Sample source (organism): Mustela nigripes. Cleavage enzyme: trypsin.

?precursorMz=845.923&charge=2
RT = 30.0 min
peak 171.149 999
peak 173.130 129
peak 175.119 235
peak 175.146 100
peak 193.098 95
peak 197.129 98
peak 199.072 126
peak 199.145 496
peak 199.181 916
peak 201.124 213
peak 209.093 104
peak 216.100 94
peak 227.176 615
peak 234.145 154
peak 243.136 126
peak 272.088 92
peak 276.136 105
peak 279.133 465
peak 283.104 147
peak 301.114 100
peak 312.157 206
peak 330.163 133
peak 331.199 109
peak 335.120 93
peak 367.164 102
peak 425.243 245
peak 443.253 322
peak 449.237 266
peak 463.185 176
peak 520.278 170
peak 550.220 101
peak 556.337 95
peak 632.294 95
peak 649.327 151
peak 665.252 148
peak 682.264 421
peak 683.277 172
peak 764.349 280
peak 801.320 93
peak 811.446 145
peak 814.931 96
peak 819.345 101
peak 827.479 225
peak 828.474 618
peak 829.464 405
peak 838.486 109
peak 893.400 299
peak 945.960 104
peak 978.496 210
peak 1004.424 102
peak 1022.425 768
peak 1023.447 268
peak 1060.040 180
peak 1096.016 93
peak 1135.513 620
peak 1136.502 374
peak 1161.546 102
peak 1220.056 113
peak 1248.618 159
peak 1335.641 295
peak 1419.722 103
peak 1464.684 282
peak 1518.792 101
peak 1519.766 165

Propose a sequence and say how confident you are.
LIESLIEEDEASQSK (0.99)

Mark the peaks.
199.181,a2
1022.425,y9
1135.513,y10
227.176,b2
443.253,b4
893.400,y8
1335.641,y12
1464.684,y13
764.349,y7
449.237,y4
425.243,b4-H2O
520.278,y5
1248.618,y11
234.145,y2
649.327,y6
1004.424,y9-H2O
632.294,y6-NH3
556.337,b5

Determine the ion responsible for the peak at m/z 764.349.
Assignment for m/z 764.349: y7, i.e. the last 7 residues (DEASQSK), charge 1+.